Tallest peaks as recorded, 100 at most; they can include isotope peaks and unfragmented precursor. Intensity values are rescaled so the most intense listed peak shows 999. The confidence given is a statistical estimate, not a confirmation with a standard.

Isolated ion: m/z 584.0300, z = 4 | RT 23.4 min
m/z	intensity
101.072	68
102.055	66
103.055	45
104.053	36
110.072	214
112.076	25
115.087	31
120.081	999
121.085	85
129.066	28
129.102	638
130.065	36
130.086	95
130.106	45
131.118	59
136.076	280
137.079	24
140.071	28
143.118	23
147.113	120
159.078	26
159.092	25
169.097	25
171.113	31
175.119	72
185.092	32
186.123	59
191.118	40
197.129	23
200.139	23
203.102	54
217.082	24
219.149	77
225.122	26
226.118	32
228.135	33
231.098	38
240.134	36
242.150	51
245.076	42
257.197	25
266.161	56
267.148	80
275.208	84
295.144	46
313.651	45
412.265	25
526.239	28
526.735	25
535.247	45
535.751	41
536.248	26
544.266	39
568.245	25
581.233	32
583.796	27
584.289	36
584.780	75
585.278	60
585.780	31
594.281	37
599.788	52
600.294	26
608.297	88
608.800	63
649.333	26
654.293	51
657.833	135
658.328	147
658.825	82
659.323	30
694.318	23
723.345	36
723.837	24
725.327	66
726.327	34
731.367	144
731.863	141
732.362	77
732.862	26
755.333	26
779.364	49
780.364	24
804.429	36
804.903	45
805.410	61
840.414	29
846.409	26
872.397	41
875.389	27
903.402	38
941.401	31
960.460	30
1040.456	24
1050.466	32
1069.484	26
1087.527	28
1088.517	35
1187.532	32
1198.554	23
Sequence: GKMSSYAFFVQTC[Carbamidomethyl]REEHKK
ID confidence: 90%
Mods: carbamidomethylation on C13
Monoisotopic mass: 2332.1093 Da
Error: -7.9 ppm
Intensity explained: 66%
Residues the ladder does not order: G1-K2, M3-Y6, T12-E16
Ions assigned: [(147.113, "y1"), (275.208, "y2"), (412.265, "y3"), (1087.527, "y8"), (544.266, "y8^2+"), (608.297, "y9^2+"), (657.833, "y10^2+"), (731.367, "y11^2+"), (804.903, "y12^2+"), (840.414, "y13^2+"), (186.123, "b2"), (654.293, "b6"), (725.327, "b7"), (872.397, "b8"), (129.102, "y1-H2O"), (130.086, "y1-NH3"), (257.197, "y2-H2O"), (1198.554, "y9-NH3"), (599.788, "y9-NH3^2+"), (169.097, "b2-NH3"), (200.139, "internal VQ-CO"), (228.135, "internal VQ"), (266.161, "internal HK"), (267.148, "internal FF-CO"), (295.144, "internal FF"), (101.072, "imm. Q"), (102.055, "imm. E"), (104.053, "imm. M"), (110.072, "imm. H"), (120.081, "imm. F"), (136.076, "imm. Y"), (121.085, "imm. F M+1"), (130.106, "y1-H2O M+1"), (137.079, "imm. Y M+1"), (600.294, "y9-NH3^2+ M+1"), (608.800, "y9^2+ M+1"), (726.327, "b7 M+1"), (731.863, "y11^2+ M+1"), (732.362, "y11^2+ M+2"), (732.862, "y11^2+ M+3"), (805.410, "y12^2+ M+1")]

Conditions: The sample was obtained from Homo sapiens. The digesting enzyme was trypsin. Fragmentation = HCD.